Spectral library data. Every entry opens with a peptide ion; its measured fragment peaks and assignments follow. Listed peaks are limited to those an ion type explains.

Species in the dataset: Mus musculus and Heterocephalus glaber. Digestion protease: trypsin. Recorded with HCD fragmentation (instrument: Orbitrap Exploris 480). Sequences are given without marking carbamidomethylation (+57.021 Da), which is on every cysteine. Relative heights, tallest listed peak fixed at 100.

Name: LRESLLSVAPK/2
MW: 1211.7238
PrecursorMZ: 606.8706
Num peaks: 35
129.102 11 y1-H2O
130.087 3 y1-NH3
141.103 2 int AP-CO
147.113 14 y1
169.097 2 int AP
226.155 16 y2-H2O
227.139 1 y2-NH3
244.166 93 y2
253.167 4 b2-NH3
270.192 2 b2
297.190 1 y3-H2O
315.203 18 y3
391.234 5 b7-H2O²⁺
400.237 3 b7²⁺
414.268 1 y4
440.765 4 b8-H2O²⁺
449.768 2 b8²⁺
501.305 3 y5
597.867 3 parent-H2O²⁺
598.361 3 parent-NH3²⁺
599.354 4 b5
614.384 1 y6
684.444 2 a6
712.435 7 b6
771.476 2 a7
781.455 15 b7-H2O
799.469 25 b7
814.502 1 y8
870.543 25 a8
880.527 2 b8-H2O
898.538 37 b8
941.579 49 a9
943.554 4 y9
951.559 1 b9-H2O
969.574 100 b9
Est. probability: 0.99

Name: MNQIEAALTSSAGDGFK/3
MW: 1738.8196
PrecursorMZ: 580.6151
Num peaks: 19
120.081 31 immonium F
129.103 30 y1-H2O
130.086 16 y1-NH3
147.113 21 y1
229.062 11 b2-NH3
246.089 11 b2
351.204 36 y3
356.194 11 int NQI
374.153 20 b3
523.251 49 y5
594.290 56 y6
616.279 18 b5
670.286 17 b6-NH3
681.326 48 y7
687.312 27 b6
741.327 25 b7-NH3
758.348 43 b7
768.354 100 y8
869.404 82 y9
Est. probability: 0.99